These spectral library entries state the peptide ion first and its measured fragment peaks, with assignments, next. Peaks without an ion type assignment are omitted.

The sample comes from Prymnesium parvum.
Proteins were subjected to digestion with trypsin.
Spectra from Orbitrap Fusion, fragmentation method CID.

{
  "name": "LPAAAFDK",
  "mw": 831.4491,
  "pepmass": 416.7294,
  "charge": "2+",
  "masses": [147.115,282.186,360.195,407.724,480.262,551.284,686.361,719.380],
  "heights": [25,42,999,97,54,66,35,246],
  "ann": ["y1+","b3+","y7++","precursor-H2O++","y4+","y5+","b7+","y7+"]
}
P(correct): 99%